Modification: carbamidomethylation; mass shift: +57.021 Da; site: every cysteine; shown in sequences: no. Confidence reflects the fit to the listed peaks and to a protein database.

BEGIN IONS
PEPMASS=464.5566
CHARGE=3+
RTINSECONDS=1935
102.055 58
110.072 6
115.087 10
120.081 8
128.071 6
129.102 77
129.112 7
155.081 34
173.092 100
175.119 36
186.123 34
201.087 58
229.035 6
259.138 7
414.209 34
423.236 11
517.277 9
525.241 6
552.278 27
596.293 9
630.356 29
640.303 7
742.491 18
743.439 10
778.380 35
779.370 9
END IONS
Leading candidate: AEAARDPEEFTR
Assignment confidence: highly likely, 90%
Runners-up: none found
Theoretical neutral mass: 1390.6477 Da
Error: +0.2 ppm
Share of listed intensity explained: 60%
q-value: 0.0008
Marked peaks:
175.119	y1
423.236	y3
552.278	y4
778.380	y6
596.293	y10^2+
201.087	b2
259.138	y2-NH3
173.092	a2
414.209	int AARD
102.055	Imm-E
120.081	Imm-F
129.112	Imm-R

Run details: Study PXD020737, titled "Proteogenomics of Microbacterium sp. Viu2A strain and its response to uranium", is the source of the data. Organism of origin: Microbacterium sp. Shotgun proteomics of the bacterium Microbacterium sp. Viu2A exposed to 10 µM uranyl nitrate versus an unexposed control. Cells were sampled 30 min, 4 h and 24 h after exposure, and proteins were identified against a database derived from the strain's complete genome. Experimental condition: strain: Viu2A. The digesting enzyme was trypsin. MS instrument: Q Exactive HF.